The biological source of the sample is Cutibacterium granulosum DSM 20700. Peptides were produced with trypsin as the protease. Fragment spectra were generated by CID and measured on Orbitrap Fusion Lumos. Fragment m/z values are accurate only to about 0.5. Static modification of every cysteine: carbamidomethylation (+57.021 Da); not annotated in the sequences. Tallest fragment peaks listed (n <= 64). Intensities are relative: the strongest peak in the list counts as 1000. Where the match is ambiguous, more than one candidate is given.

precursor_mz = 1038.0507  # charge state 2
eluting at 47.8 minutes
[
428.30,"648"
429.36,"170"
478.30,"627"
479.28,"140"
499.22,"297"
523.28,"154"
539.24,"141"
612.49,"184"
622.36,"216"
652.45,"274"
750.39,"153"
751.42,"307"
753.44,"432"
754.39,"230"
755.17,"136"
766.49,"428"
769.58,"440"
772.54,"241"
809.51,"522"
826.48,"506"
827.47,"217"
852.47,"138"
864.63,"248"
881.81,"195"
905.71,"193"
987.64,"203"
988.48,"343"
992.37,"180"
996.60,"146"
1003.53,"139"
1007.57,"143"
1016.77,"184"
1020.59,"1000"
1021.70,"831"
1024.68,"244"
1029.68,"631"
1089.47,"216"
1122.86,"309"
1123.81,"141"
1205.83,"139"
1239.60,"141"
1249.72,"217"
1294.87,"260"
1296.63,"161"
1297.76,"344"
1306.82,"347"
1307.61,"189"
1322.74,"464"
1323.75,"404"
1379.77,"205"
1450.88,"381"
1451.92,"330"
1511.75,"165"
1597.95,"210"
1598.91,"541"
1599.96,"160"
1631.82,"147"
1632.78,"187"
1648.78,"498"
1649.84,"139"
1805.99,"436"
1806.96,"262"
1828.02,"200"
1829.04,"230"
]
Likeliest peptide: LRPGTMLGPQATVGAFTETK
Match confidence: 0.99
Other possibilities: none found
Monoisotopic mass: 2074.0881 Da
Precursor error: -0.6 ppm
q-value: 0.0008
Species: Cutibacterium granulosum
Precursor neutral mass: 2074.087 Da
Stretches of unproven order: L1-R2, P3-L7, P9-Q10, T17-E18, T19-K20
Peaks accounted for: 478.30 = y4, 809.51 = b8-NH3, 826.48 = b8, 1322.74 = b13, 769.58 = b7, 1805.99 = y18, 753.44 = y7, 1323.75 = b13 M+1, 1450.88 = b15, 1306.82 = y13, 1451.92 = b15 M+1, 1122.86 = b11, 751.42 = b7-H2O, 1806.96 = y18 M+1, 1024.68 = y10, 754.39 = y7 M+1, 1829.04 = b18 M+1, 1249.72 = y12, 827.47 = b8 M+1, 1597.95 = b16, 1379.77 = b14, 1828.02 = b18, 905.71 = b9-H2O or b18-H2O^2+, 612.49 = b12^2+, 1007.57 = y10-NH3, 1123.81 = b11 M+1, 479.28 = y4 M+1, 1205.83 = b12-H2O, 852.47 = y8